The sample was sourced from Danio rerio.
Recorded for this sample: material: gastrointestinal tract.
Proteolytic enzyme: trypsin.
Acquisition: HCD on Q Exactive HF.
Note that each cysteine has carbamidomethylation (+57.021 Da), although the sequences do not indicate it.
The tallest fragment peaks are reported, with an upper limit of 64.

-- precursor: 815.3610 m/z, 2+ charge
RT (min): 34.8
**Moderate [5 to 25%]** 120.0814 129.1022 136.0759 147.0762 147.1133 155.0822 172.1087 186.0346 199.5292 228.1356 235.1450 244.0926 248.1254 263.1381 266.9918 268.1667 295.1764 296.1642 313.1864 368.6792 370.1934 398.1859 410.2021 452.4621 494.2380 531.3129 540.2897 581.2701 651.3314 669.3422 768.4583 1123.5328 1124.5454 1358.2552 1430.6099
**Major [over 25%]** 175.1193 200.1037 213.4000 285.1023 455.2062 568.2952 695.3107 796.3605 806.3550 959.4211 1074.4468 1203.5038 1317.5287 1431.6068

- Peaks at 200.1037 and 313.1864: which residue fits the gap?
  They sit 113.0827 apart, and that matches leucine or isoleucine (L/I) (residue mass 113.0841).

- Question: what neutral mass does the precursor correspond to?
  With 1.00728 as the proton mass, (m/z − 1.00728) × 2 = 1628.707 Da.

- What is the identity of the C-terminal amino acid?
  R, arginine.

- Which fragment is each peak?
  806.3550: prec-H2O++, 1317.5287: y11, 200.1037: b2, 959.4211: y8, 1074.4468: y9, 1431.6068: y12 13C, 1203.5038: y10, 175.1193: y1, 695.3107: y6, 796.3605: y7, 1430.6099: y12, 172.1087: a2, 313.1864: b3, 228.1356: int. LN, 494.2380: y4, 244.0926: int. NE, 136.0759: Imm-Y, 410.2021: b4-NH3, 120.0814: Imm-F, 581.2701: y5, 296.1642: b3-NH3, 295.1764: b3-H2O

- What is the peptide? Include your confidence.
  #1 QALNEDYTNSGFDR (prob. 99%)

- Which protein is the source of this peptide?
  Endonuclease domain-containing 1 protein-like (si:dkey-243k1.3, A0A0R4IVU6), residues 128 to 141.

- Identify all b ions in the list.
  b2 and b3.